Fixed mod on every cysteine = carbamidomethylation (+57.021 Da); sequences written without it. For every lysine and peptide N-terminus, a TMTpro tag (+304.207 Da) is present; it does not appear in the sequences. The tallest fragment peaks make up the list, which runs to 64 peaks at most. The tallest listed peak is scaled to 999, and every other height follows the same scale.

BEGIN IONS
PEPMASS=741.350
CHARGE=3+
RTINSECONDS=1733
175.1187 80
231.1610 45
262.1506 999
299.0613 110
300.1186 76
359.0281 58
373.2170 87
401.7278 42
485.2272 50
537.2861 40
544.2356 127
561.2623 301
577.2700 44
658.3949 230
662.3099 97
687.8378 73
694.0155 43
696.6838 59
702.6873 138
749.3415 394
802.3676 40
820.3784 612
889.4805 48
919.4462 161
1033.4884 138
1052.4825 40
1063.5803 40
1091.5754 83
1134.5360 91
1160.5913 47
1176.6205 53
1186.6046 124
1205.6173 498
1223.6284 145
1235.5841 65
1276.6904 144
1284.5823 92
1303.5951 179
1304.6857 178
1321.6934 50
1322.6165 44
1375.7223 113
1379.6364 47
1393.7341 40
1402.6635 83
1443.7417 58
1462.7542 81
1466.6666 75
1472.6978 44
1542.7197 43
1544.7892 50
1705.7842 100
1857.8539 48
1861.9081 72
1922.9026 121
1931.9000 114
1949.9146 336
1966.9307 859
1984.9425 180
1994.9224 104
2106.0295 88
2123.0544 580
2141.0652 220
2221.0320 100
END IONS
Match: RQS[Phospho]SGSTTNVASTPSDSR
Probability correct: 75%
Lower-ranked matches: RQSS[Phospho]GSTTNVASTPSDSR (25%)
Fragment assignments, taking the likeliest candidate:
y1	175.1187
b1++	231.1610
y2	262.1506
internal PSD	300.1186
b4-H3PO4++	373.2170
b5-H3PO4++	401.7278
b6-H2O++	485.2272
y5-NH3	544.2356
y5	561.2623
b3-H3PO4	658.3949
y6	662.3099
y7	749.3415
y8-H2O	802.3676
y8	820.3784
b6-H3PO4	889.4805
y9	919.4462
y10	1033.4884
b8-H3PO4	1091.5754
y11	1134.5360
b9-H3PO4	1205.6173
y12	1235.5841
b9	1303.5951
b10-H3PO4	1304.6857
y13	1322.6165
b11-H3PO4	1375.7223
y14	1379.6364
b10	1402.6635
b12-H3PO4	1462.7542
y15	1466.6666
b12-H2O	1542.7197

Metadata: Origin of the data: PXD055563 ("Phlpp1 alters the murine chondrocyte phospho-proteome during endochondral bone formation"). Organism of origin: Mus musculus. Digestion: trypsin. Spectra were acquired on Orbitrap Fusion Lumos.